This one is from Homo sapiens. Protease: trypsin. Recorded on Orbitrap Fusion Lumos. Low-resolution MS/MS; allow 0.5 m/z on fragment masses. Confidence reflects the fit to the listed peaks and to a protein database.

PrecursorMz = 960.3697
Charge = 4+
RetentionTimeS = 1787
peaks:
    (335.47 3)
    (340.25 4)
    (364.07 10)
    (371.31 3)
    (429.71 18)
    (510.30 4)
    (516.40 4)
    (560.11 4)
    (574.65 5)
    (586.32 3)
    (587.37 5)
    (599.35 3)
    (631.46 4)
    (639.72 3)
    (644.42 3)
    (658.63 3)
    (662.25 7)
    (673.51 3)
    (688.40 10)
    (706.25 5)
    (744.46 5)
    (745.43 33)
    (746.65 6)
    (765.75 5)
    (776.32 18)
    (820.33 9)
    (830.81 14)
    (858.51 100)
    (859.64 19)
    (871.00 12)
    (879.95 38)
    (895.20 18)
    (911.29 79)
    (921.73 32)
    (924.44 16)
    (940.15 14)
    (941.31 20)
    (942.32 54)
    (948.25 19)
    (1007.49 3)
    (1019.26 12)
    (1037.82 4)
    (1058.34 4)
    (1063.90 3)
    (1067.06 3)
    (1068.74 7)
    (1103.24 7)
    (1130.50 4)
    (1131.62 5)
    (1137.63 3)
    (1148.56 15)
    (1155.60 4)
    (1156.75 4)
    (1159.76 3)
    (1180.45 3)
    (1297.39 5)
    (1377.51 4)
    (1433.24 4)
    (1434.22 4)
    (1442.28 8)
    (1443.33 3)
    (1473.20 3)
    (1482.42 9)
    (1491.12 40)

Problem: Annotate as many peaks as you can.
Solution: y3 +HTN = 371.31 | y5 +C(cam)M = 662.25 | y6 +N = 776.32 | y8 +NE = 1019.26 | y8^2 = 510.30 | y9 +E = 1148.56 | y10^2 +I = 631.46 | y17^2 = 1058.34 | y19^2 +ED = 1180.45 | y24^2 = 1491.12 | b4 = 516.40 | b5 +A = 587.37 | b6 +T = 688.40 | b7 +G = 745.43 | b8 +I = 858.51 | b8^2 = 429.71 | b10 +PL = 1068.74 | y9-18 = 1130.50 | y18-98^2 = 1067.06 | y19-98^2 = 1131.62 | b2-18 = 340.25 | b8 13C = 859.64

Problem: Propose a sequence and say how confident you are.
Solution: (tmt)-GASAATGIPLES(ph)DEDS(ph)NDNDNDIENENC(cam)MHTN, secure

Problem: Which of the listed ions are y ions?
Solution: y3, y5, y6, y8, y9, y10, y17, y19 and y24.